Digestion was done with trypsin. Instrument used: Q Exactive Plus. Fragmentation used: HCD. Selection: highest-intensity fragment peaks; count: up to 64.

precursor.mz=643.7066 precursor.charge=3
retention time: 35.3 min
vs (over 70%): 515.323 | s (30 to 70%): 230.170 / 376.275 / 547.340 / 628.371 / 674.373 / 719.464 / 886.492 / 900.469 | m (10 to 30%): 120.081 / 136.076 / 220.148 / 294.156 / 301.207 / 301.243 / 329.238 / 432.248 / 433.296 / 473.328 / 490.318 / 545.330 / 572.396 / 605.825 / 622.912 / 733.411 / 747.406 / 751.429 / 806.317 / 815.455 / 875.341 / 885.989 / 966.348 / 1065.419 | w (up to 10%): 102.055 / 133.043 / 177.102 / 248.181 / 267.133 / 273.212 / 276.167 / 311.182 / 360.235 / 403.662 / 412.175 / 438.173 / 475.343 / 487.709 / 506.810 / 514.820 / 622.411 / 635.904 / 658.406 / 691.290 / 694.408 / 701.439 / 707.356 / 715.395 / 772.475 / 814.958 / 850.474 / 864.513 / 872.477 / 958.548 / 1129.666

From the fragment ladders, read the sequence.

Converting the precursor at m/z 643.7066 (3+) to neutral mass gives 1928.098 Da.

y ions in order from the C-terminus, measured from water plus a proton (19.018):
y1 376.275: +357.257 = K(+229.16)
y2 475.343: +99.068 = V
y3 622.411: +147.068 = F
y4 719.464: +97.053 = P
Last y ion to whole peptide (MH+): 1209.64 = a gap (residues unknown)

From the N-terminus, the b series, with one proton (1.007) as its origin:
b1 301.207: +300.200 = A with the terminal +229.16
b2 432.248: +131.041 = M
b3 545.330: +113.082 = L/I
b4 674.373: +129.043 = E
b6 900.469: +226.096 = possibly E + P (order not shown)

Joining the ladders at b 900.469 and y 719.464: 310.18 = a gap (residues unknown)

These singly charged ions give only part of the sequence: [+229.1629]-AMLE[226.096][310.18]PFVK[+229.1629]. I and L are not distinguished.

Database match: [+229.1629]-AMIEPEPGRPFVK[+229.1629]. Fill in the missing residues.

PE weighs 226.095, for the gap of 226.096.
PGR weighs 310.175, for the gap of 310.18.
Its calculated mass is 1928.096 Da, and the precursor gives 1928.098.

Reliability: 0.99
Ions assigned: imm(E) 102.055, imm(F) 120.081, whole tag 230.170, a1 273.212, b1 301.207, int(PGR) 311.182, y4 2+ 360.235, y1 376.275, b2 432.248, y2 475.343, y7-NH3 2+ 506.810, y7 2+ 515.323, b3 545.330, b9 2+ 605.825, y3 622.411, y9 2+ 628.371, b4 674.373, y4 719.464, y12 2+ 814.958, y12 2+ 13C 815.455, a6 872.477, b6 900.469